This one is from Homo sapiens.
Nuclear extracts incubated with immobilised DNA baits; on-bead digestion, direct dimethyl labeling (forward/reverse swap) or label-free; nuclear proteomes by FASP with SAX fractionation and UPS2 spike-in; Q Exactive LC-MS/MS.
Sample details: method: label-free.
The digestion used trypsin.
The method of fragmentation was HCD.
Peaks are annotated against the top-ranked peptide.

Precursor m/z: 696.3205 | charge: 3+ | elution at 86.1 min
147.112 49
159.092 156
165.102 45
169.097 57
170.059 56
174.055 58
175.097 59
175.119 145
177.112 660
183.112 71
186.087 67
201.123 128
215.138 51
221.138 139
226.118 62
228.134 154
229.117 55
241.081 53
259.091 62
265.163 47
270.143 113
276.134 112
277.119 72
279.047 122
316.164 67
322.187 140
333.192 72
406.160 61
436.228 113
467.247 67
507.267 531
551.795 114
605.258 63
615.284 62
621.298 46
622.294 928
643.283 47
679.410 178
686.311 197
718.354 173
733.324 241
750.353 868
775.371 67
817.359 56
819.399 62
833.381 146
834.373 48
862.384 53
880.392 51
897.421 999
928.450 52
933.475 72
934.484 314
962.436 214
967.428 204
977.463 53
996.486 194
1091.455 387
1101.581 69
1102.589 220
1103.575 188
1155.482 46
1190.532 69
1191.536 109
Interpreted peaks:
175.12: y1
322.19: y2
436.23: y3
507.27: y4
622.29: y5
750.35: y6
897.42: y7
996.49: y8
615.28: y15(3+)
686.31: b6
833.38: b7
1091.46: b9
1190.53: b10
733.32: b12(2+)
605.26: y5-17
880.39: y7-17
977.46: y16-18(2+)
226.12: b2-18
817.36: b14-18(2+)
186.09: internal AN
201.12: internal EV-28
229.12: internal EV
241.08: internal EE-18
259.09: internal EE
276.13: internal FQ
277.12: internal FE
406.16: internal FEE
Leading candidate: DKNEQAFEEVFQN(+0.98)ANFR (0.98)
Monoisotopic mass: 2085.9392 Da
Mass error: +0.2 ppm
Intensity explained: 58%
Protein: Replication protein A 70 kDa DNA-binding subunit (RPA1, P27694)
Location: 552-568
Species: Homo sapiens
Observed mass: 2085.940 Da
Residues whose order the peaks leave open: D1-K2, N3-A6